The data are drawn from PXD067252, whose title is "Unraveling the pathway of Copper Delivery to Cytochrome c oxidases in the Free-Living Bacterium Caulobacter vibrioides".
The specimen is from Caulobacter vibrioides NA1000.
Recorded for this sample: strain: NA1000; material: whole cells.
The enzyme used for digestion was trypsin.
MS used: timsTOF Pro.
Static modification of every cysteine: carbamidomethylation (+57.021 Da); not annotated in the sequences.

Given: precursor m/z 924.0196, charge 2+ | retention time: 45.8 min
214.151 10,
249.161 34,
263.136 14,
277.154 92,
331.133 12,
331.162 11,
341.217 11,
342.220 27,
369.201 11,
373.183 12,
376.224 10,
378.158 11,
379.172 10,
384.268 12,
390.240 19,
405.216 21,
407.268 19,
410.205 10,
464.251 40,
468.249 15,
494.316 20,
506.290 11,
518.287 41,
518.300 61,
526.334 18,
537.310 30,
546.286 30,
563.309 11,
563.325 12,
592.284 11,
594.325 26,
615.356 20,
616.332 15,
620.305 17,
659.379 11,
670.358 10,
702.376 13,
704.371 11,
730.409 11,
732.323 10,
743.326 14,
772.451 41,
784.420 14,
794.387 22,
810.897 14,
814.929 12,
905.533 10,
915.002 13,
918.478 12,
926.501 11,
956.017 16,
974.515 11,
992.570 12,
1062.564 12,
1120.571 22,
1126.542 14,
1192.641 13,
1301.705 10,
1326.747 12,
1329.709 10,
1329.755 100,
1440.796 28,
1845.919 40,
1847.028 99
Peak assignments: a2 249.161, b2 277.154, b3 390.240, internal-LQPE 468.249, b4 518.300, y5 546.286, b5 615.356, y6 659.379, y7 772.451, parent-H2O^2 915.002, y12 1329.755, y13-NH3 1440.796, parent 1847.028
Shortlist:
#1 YILQPEIFALLAAQEK, 90%
Molecular formula: C88H139N19O24; Backbone bonds with an ion: 7 of 15; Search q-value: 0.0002; Protein: UTP--glucose-1-phosphate uridylyltransferase (CCNA_03752, A0A0H3CCD6); Protein positions: 216-231; Protein's organism: Caulobacter vibrioides; Measured neutral mass: 1846.025 Da